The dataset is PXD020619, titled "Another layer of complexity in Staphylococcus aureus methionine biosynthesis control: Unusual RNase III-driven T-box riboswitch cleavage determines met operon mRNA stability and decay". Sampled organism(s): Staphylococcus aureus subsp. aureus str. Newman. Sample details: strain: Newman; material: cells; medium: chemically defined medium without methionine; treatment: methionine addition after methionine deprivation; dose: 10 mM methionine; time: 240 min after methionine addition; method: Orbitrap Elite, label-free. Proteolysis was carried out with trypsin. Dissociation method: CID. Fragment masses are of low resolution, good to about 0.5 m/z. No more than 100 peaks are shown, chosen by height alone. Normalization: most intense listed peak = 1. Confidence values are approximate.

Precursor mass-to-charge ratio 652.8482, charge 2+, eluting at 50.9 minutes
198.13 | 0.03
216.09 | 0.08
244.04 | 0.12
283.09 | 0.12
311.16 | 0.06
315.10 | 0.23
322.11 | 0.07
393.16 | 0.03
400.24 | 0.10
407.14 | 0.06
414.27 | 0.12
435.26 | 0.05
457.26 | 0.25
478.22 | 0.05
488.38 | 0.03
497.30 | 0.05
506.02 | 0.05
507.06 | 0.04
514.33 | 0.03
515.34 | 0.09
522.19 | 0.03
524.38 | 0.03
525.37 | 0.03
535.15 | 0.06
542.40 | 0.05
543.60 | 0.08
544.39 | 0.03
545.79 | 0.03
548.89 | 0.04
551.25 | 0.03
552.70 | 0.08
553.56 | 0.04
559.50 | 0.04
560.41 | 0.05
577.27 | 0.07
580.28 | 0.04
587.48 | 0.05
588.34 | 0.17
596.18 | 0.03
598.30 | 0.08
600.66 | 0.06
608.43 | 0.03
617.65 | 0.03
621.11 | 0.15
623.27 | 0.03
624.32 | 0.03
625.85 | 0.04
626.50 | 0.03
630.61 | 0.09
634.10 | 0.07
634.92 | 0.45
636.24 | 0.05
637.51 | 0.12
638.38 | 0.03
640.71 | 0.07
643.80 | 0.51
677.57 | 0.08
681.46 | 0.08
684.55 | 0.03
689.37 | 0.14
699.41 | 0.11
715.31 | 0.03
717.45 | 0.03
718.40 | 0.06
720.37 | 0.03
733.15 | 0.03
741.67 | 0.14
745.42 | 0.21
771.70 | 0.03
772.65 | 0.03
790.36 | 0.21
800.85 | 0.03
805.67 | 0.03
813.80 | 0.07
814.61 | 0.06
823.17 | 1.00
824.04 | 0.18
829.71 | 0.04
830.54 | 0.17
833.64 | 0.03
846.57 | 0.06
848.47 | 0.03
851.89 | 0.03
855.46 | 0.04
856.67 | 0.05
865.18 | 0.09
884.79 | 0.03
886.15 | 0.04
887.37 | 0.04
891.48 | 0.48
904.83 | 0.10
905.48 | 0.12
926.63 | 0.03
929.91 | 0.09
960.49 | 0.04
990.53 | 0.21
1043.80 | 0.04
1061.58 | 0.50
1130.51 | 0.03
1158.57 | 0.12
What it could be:
* (cam)-SVAVTTTMGPGVK, 50%
Marked peaks:
precursor-H2O^2: 643.80
y11: 1061.58
y9: 891.48
y5: 457.26
b3: 315.10
y8: 790.36
y10: 990.53
y6: 588.34
y7: 689.37
b9: 905.48
b4: 414.27
b12: 1158.57
b2: 244.04
b7-H2O: 699.41
y4: 400.24
b5: 515.34
b6-H2O: 598.30
a2: 216.09
b5-H2O: 497.30
b9-H2O: 887.37
b8: 848.47
b7: 717.45